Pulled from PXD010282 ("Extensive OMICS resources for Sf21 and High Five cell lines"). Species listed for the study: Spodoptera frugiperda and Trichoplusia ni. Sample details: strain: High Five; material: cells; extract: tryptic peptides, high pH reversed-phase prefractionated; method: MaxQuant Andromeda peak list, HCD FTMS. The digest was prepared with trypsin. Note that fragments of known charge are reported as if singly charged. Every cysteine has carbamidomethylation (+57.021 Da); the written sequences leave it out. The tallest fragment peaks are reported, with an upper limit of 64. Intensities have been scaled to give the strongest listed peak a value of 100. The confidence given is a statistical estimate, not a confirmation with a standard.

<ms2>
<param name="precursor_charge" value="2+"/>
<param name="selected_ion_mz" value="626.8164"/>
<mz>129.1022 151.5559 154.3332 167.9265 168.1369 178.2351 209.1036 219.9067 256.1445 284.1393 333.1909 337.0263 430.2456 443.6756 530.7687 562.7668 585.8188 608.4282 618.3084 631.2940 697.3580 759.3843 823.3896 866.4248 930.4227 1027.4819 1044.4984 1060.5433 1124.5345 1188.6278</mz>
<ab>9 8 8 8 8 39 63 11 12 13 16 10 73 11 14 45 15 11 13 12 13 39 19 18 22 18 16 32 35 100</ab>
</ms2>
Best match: KPGANM[Oxidation]AHPWK, probability 90%
Matched intensity: 34%
Order taken from the database: G3-H8, W10-K11
Fragment annotation: 129.1022 [y1-H2O]; 333.1909 [y2]; 430.2456 [y3]; 530.7687 [y10-CH4SO^2]; 562.7668 [y10^2]; 618.3084 [p-NH3^2]; 823.3896 [b8]; 1027.4819 [y9]; 1124.5345 [y10]